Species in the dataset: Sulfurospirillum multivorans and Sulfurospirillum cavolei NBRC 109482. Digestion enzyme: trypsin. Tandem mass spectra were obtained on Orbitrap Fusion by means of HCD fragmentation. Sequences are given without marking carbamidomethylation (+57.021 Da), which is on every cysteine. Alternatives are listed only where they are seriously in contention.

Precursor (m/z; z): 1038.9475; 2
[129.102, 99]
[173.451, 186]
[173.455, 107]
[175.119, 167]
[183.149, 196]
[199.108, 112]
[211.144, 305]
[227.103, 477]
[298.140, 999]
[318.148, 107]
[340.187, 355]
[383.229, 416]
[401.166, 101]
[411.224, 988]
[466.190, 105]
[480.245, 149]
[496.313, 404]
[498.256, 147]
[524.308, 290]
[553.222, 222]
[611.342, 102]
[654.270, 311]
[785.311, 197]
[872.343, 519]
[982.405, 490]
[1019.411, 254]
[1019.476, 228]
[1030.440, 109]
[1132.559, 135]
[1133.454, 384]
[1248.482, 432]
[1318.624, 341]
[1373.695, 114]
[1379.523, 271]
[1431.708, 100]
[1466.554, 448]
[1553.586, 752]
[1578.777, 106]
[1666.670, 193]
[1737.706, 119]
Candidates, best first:
  IPEALSSMDNFSMTSCMR 99%
Calculated monoisotopic mass: 2075.8785 Da; Matched intensity: 85%; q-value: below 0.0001; Source protein: Methyltransferase (SMUL_2098, A0AA86DYL3); Residues: 140-157; Precursor neutral mass: 2075.880 Da; Order taken from the database: C16-M17
What each peak is: 175.119 = y1; 183.149 = a2; 199.108 = internal PE-CO; 211.144 = b2; 227.103 = internal PE; 298.140 = internal PEA; 340.187 = b3; 383.229 = a4; 411.224 = b4; 466.190 = y3; 496.313 = a5; 498.256 = internal PEALS; 524.308 = b5; 553.222 = y4; 611.342 = b6; 654.270 = y5; 785.311 = y6; 872.343 = y7; 982.405 = y17^2+; 1019.411 = y8; 1030.440 = parent-NH3^2+; 1133.454 = y9; 1248.482 = y10; 1379.523 = y11; 1466.554 = y12; 1553.586 = y13; 1666.670 = y14; 1737.706 = y15